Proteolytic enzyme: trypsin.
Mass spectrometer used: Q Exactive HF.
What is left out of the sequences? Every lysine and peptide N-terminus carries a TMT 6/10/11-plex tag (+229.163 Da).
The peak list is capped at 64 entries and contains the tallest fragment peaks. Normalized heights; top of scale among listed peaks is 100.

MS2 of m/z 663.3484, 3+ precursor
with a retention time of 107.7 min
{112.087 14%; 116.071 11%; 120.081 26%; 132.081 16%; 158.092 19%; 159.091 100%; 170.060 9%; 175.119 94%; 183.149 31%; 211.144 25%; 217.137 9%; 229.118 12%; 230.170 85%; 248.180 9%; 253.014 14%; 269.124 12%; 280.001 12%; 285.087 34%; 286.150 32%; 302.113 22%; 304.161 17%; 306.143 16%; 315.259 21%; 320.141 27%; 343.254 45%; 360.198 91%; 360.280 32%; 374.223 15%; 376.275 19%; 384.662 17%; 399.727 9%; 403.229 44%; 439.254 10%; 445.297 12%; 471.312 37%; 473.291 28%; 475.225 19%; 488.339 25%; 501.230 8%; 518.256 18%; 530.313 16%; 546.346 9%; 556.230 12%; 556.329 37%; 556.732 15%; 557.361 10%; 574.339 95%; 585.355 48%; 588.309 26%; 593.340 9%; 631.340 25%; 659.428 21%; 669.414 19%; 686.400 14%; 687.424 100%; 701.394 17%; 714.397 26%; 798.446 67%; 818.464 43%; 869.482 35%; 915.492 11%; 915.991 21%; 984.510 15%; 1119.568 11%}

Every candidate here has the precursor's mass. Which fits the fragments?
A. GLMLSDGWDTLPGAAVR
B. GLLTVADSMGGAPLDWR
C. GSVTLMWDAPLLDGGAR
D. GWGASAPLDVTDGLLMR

GSVTLMWDAPLLDGGAR, candidate C. b and y ions matched to peaks: 2 for A, 1 for B, 15 for C and 1 for D.

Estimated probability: 0.99
Fragment ions: 112.09 -> imm R-NH3, 158.09 -> y1-NH3, 159.09 -> imm W, 175.12 -> y1, 183.15 -> internal PL-CO, 211.14 -> internal PL, 229.12 -> internal LD, 230.17 -> whole tag, 286.15 -> y3-NH3, 302.11 -> internal WD, 360.20 -> y4, 374.22 -> b2, 399.73 -> y8++, 439.25 -> internal PLLD, 445.30 -> a3, 473.29 -> b3, 475.23 -> y5, 546.35 -> a4, 556.33 -> b4-H2O, 574.34 -> b4, 588.31 -> y6, 659.43 -> a5, 669.41 -> b5-H2O, 687.42 -> b5, 701.39 -> y7, 798.45 -> y8, 818.46 -> b6, 869.48 -> y9, 984.51 -> y10, 1119.57 -> b8